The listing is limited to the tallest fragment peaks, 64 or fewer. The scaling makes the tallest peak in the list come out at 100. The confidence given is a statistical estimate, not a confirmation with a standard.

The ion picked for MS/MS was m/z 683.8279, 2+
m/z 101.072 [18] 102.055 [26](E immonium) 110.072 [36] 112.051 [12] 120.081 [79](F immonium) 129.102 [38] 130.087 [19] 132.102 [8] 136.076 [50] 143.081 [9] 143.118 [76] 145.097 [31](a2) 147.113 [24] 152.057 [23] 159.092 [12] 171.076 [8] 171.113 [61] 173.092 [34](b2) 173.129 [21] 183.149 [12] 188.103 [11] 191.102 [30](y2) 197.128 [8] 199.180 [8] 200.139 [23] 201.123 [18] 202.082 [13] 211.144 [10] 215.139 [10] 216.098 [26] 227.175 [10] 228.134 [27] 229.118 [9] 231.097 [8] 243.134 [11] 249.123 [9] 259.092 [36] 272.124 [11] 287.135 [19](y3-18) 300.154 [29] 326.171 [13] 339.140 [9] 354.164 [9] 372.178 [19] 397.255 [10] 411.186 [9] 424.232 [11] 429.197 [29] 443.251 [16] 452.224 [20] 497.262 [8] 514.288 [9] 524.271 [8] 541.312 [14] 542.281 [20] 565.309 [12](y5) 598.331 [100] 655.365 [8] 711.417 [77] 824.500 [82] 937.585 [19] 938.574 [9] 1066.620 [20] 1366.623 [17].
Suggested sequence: TASNVEEAFINTA, 0.30
Precursor neutral mass: 1365.641 Da

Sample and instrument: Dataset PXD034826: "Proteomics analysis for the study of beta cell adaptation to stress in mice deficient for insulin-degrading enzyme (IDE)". The biological material was derived from Mus musculus. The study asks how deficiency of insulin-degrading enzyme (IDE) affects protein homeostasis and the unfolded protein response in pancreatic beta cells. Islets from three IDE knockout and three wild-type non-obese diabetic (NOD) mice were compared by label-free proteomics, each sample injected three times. Experimental condition: strain: NOD; material: pancreatic islets. Digestion protease: trypsin. The measurements were made on timsTOF. These are deconvoluted peaks, so an ion of higher charge, the precursor included, can appear at its 1+ m/z.